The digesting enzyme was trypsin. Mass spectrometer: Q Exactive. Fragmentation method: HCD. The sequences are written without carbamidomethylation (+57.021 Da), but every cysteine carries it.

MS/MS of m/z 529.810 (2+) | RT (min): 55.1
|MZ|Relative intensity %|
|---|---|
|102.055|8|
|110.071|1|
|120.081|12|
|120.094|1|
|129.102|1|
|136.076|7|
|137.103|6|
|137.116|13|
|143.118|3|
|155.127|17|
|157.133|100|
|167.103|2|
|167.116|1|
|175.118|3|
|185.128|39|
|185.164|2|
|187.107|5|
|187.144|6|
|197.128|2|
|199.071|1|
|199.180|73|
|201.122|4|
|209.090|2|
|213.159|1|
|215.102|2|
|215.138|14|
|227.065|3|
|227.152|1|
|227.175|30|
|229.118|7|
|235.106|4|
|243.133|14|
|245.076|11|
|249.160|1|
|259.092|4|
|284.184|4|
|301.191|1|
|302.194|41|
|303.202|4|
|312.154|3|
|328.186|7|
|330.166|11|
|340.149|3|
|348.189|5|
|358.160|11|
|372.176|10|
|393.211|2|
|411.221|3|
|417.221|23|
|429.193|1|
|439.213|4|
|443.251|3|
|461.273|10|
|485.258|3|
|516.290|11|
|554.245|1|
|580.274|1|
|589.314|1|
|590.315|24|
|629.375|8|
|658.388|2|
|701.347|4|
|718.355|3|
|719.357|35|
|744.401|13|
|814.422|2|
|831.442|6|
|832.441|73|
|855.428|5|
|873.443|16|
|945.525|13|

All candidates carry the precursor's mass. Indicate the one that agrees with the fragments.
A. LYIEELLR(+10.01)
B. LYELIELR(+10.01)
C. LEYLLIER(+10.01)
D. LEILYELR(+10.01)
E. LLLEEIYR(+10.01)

E, peptide LLLEEIYR(+10.01). Tally of matched b and y ions: 2 for A, 2 for B, 3 for C, 4 for D and 8 for E.

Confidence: 0.99
Interpreted peaks:
m/z 102.06: imm E
m/z 136.08: imm Y
m/z 167.12: y1-H2O
m/z 185.13: y1
m/z 199.18: a2
m/z 215.14: internal LE-CO
m/z 227.18: b2
m/z 243.13: internal LE
m/z 259.09: internal EE
m/z 348.19: y2
m/z 372.18: internal LEE
m/z 461.27: y3
m/z 485.26: internal LLEE
m/z 590.32: y4
m/z 701.35: y5-H2O
m/z 719.36: y5
m/z 832.44: y6
m/z 945.53: y7